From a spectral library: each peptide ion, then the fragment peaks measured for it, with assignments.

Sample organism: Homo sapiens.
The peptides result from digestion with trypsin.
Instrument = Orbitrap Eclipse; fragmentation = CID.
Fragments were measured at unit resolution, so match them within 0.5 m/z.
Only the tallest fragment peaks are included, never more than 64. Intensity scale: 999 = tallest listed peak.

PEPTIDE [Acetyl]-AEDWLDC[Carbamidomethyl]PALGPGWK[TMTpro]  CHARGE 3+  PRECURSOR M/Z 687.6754
```
• 370.27/61
• 396.30/382 <y4^2>
• 396.90/140
• 398.19/79
• 415.88/58
• 424.90/802 <y5^2>
• 425.90/54
• 451.34/764 <y1>
• 452.31/130 <y1 iso1>
• 481.51/201 <y6^2>
• 507.33/65
• 516.20/129 <a4>
• 544.22/443 <b4>
• 545.22/110 <b4 iso1>
• 557.29/112
• 558.39/56
• 565.51/705 <y8^2>
• 566.36/87
• 614.39/90
• 615.69/94
• 635.60/58
• 636.42/84
• 637.39/169 <y2>
• 638.63/170
• 644.34/178
• 645.58/505 <y9^2>
• 646.46/61
• 653.10/58
• 657.35/588 <b5>
• 658.29/192 <b5 iso1>
• 659.30/80
• 665.11/55
• 670.19/311
• 671.21/102
• 673.99/136
• 675.95/56
• 679.19/90
• 694.20/88
• 703.11/434 <y10^2>
• 703.96/76
• 750.53/118 <y11-18^2>
• 759.62/999 <y11^2>
• 760.54/184
• 772.35/85 <b6>
• 791.48/210 <y4>
• 792.45/92 <y4 iso1>
• 800.54/69
• 806.10/247 <b14^2>
• 807.02/68
• 848.53/228 <y5>
• 849.59/96 <y5 iso1>
• 852.70/205 <y12^2>
• 910.23/175 <y13^2>
• 913.58/61
• 932.35/165 <b7>
• 933.35/73 <b7 iso1>
• 954.44/92
• 955.50/53
• 1100.46/79 <b9>
• 1213.50/288 <b10>
• 1214.53/172 <b10 iso1>
• 1215.54/62
• 1270.59/115 <b11>
• 1271.55/79 <b11 iso1>
```
Certainty: very high, 99%

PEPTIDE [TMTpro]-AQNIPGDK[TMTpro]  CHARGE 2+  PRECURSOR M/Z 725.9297
```
• 376.21/138 <b1>
• 451.26/999 <y1>
• 452.28/333 <y1 iso1>
• 504.24/185 <b2>
• 559.61/117
• 562.32/347
• 563.29/223
• 564.18/101
• 566.38/140 <y2>
• 618.31/821 <b3>
• 619.31/303 <b3 iso1>
• 623.26/130 <y3>
• 627.03/131
• 662.53/125
• 670.46/134
• 671.94/213
• 685.02/205
• 685.98/180
• 687.50/111
• 690.32/145
• 691.45/108
• 694.33/467
• 695.41/115
• 698.48/106
• 699.16/192
• 699.92/283
• 702.47/163
• 703.41/483
• 704.78/844
• 705.61/228
• 708.21/266
• 709.37/202
• 711.71/227
• 717.52/410
• 720.40/387 <y4>
• 731.51/110 <b4>
• 732.45/105
• 806.20/162
• 808.54/223
• 815.24/106
• 833.48/135 <y5>
• 863.78/191
• 888.48/160
• 889.47/418
• 890.54/207
• 897.65/168
• 916.53/117
• 1000.48/501 <b7>
• 1001.50/524
• 1002.66/178
• 1008.20/104
• 1009.17/218
• 1010.44/500
• 1011.66/396
• 1012.65/147
• 1289.65/120
• 1290.64/198
• 1291.59/355
• 1292.65/280
• 1293.59/264
• 1294.69/303
• 1295.61/368
• 1296.66/585
• 1297.68/197
```
Certainty: very high, 99%

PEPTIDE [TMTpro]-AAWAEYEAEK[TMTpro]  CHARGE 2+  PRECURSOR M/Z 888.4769
```
• 305.32/73
• 348.24/86 <a1>
• 376.29/437 <b1>
• 377.18/57 <b1 iso1>
• 418.29/62
• 447.28/118 <b2>
• 451.29/184 <y1>
• 479.31/54
• 507.28/703
• 510.21/95
• 580.34/86 <y2>
• 592.38/106
• 605.33/79 <a3>
• 620.36/999
• 633.31/180 <b3>
• 634.33/67
• 651.38/193 <y3>
• 679.52/72
• 689.36/108
• 704.38/171 <b4>
• 707.39/873
• 725.46/112
• 780.44/111 <y4>
• 781.50/67 <y4 iso1>
• 824.38/157
• 833.47/211 <b5>
• 834.52/69 <b5 iso1>
• 842.29/56
• 852.33/105
• 853.23/56
• 854.36/69
• 856.30/139
• 857.12/120
• 860.46/122
• 870.48/325
• 871.50/91
• 879.46/79 <precursor-18^2>
• 943.50/222 <y5>
• 996.55/106 <b6>
• 1054.87/65
• 1055.78/95
• 1072.49/148 <y6>
• 1125.56/209 <b7>
• 1129.11/58
• 1143.55/246 <y7>
• 1154.59/136
• 1196.61/88 <b8>
• 1230.61/170
• 1253.88/70
• 1325.62/132 <b9>
• 1326.57/58 <b9 iso1>
• 1329.60/157 <y8>
• 1330.66/66 <y8 iso1>
• 1400.71/154 <y9>
• 1546.78/93
• 1614.72/86
• 1615.77/165
• 1616.82/149
• 1617.83/150
• 1618.77/177
• 1619.72/225
• 1620.75/265
• 1621.77/215
• 1622.67/60
```
Certainty: very high, 99%

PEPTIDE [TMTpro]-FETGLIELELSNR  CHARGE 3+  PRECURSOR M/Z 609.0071
```
• 272.18/49 <y2-17>
• 289.22/240 <y2>
• 358.16/39
• 376.25/407 <y3>
• 377.22/60 <y3 iso1>
• 426.94/114 <b5^2>
• 430.87/41 <y7^2>
• 451.33/137
• 483.38/474 <b6^2>
• 484.34/47
• 487.45/110 <y8^2>
• 489.32/242 <y4>
• 490.36/69 <y4 iso1>
• 508.42/46
• 538.42/57
• 543.05/48
• 543.96/43
• 547.96/962 <b7^2>
• 548.97/97
• 559.57/43
• 563.52/46
• 564.52/74
• 565.38/63
• 566.33/101
• 573.18/93
• 574.02/82
• 579.30/42
• 580.52/48
• 581.38/80 <b2>
• 586.98/45
• 591.17/235
• 592.17/87
• 593.30/39
• 595.53/61
• 597.11/71
• 597.80/40
• 599.45/74
• 600.42/114 <y5-18>
• 618.38/197 <y5>
• 619.35/68 <y5 iso1>
• 660.03/52
• 661.19/42
• 669.08/908 <b9^2>
• 669.91/85
• 687.96/39
• 725.62/888 <b10^2>
• 726.43/129
• 731.41/171 <y6>
• 732.42/64 <y6 iso1>
• 739.46/69 <b4>
• 760.11/61
• 769.15/999 <b11^2>
• 770.08/162
• 840.98/40
• 843.40/45
• 852.54/243 <b5>
• 853.54/113 <b5 iso1>
• 860.47/164 <y7>
• 861.50/73 <y7 iso1>
• 942.66/56
• 965.61/115 <b6>
• 966.57/45 <b6 iso1>
• 1094.65/99 <b7>
• 1095.60/44 <b7 iso1>
```
Certainty: very high, 99%